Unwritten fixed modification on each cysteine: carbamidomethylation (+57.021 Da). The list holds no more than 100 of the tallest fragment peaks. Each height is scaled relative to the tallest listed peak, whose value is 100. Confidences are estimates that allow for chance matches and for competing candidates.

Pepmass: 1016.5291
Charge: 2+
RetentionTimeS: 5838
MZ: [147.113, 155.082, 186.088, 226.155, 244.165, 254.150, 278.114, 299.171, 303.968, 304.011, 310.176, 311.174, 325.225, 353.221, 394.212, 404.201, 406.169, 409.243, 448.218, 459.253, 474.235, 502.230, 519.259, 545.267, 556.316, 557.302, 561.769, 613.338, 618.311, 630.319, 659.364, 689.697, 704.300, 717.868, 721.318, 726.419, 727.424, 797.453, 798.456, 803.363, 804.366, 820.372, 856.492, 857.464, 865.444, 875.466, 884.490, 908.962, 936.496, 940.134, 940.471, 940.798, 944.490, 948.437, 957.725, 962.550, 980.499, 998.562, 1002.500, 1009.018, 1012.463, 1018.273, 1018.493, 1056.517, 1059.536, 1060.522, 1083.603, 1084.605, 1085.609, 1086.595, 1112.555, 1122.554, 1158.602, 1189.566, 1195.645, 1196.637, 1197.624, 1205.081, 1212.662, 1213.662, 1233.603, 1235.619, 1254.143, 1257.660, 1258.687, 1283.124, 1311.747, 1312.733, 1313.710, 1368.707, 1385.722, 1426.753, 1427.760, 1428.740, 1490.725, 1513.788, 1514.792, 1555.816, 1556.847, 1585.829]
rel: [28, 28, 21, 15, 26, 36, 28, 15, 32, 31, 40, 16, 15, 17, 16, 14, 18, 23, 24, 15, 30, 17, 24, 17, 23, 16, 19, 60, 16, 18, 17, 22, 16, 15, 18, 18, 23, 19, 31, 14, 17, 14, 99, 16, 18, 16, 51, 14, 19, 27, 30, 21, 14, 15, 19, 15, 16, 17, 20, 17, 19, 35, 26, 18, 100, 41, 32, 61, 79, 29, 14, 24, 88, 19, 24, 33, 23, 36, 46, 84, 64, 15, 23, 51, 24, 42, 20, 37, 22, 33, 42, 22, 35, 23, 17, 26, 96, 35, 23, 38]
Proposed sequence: LGYNASDVQSLSALGFVYK
Est. probability: 0.90
Modifications: none
Chemical formula: C93H142N22O29
Calculated mass: 2031.0313 Da
Error: +6.1 ppm
Species: Bos taurus
Stretches of unproven order: L1-N4, S10-L11
Explained peaks: y1 147.113, y2 310.176, internal GYNA 406.169, y3 409.243, b4 448.218, b5-NH3 502.230, b5 519.259, y4 556.316, y5 613.338, b7-NH3 704.300, b7 721.318, y6 726.419, y7 797.453, b8-NH3 803.363, b8 820.372, y8 884.490, b9 948.437, y10 1084.605, y10 13C 1085.609, y11-NH3 1195.645, y11 1212.662, y12 1311.747, y13 1426.753, y13 13C 1427.760, y14 1513.788

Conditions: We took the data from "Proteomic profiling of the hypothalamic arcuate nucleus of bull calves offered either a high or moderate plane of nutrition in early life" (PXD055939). This one is from Bos taurus. Proteins were cut into peptides with trypsin. The spectra come from Q Exactive HF, and fragmentation was by HCD.